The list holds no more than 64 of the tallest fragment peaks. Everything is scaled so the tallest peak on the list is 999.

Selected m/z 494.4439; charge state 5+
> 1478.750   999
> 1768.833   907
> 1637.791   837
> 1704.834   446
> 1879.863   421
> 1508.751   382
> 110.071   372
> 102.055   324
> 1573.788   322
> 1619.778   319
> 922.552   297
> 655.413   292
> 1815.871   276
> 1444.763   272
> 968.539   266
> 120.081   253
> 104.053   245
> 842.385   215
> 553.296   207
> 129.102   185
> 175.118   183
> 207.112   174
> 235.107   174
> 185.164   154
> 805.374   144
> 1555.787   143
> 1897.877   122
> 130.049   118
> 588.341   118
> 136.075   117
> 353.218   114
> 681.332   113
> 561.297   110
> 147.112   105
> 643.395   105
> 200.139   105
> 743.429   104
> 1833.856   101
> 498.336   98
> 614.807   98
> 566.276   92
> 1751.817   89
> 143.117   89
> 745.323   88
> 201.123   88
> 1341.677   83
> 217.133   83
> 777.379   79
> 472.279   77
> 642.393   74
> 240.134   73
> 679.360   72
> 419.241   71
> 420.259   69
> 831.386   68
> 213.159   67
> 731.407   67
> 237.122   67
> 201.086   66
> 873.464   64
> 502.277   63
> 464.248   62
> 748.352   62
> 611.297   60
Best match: EKLEAEMEAARHEHQLM(+15.99)LMR
How sure: likely
Other possibilities: EKLEAEMEAARHEHQLMLM(+15.99)R [unlikely]
Taxon: Homo sapiens
Peak annotations for the leading candidate: 102.06 a1, 104.05 immonium M, 110.07 immonium H, 175.12 y1, 201.09 EA internal, 240.13 b2-H2O, 353.22 b3-H2O, 419.24 y3, 502.28 y4-CH4SO, 553.30 b5-H2O, 566.28 y4, 679.36 y5, 743.43 y6-CH4SO, 831.39 b7, 1444.76 y12-CH4SO, 1508.75 y12, 1573.79 y13-CH4SO, 1619.78 y13-H2O, 1637.79 y13, 1704.83 y14-CH4SO, 1751.82 y14-NH3, 1768.83 y14, 1833.86 y15-CH4SO, 1879.86 y15-H2O, 1897.88 y15

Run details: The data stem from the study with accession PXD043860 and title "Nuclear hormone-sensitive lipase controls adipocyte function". This sample is of Homo sapiens origin. Digestion protease: trypsin. Instrument | Q Exactive. Fragment m/z values are singly charged equivalents where a charge could be assigned, and as recorded otherwise.